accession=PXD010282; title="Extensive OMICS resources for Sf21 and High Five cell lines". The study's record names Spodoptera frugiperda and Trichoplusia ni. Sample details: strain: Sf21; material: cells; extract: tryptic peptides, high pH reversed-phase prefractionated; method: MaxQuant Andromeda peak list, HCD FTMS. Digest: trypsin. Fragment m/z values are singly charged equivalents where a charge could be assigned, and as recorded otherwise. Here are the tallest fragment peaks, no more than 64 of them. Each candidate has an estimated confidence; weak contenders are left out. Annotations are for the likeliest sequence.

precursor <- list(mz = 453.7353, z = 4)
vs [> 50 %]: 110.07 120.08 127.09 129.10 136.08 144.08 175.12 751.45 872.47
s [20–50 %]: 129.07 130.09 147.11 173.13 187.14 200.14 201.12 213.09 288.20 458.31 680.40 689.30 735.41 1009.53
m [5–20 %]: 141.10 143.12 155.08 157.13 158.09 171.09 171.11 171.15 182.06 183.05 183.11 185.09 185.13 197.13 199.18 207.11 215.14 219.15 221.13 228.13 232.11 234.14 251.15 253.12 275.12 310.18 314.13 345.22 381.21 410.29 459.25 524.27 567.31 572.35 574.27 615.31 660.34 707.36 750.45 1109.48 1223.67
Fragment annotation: 110.07 [H immonium], 120.08 [F immonium], 129.07 [b(2)], 136.08 [Y immonium], 158.09 [y(1)-NH3], 175.12 [y(1)], 288.20 [y(2)], 314.13 [PDT internal], 458.31 [y(4)], 572.35 [y(5)], 735.41 [y(6)], 872.47 [y(7)], 1009.53 [y(8)], 1223.67 [y(10)]
Peptide: GAPDTFTLHHYNGLLR
Certainty: 0.50
Not ruled out: GAPDTFTLHHYNGLIR (0.50)
These differ only by I and L, which have the same mass.
Precursor neutral mass: 1810.912 Da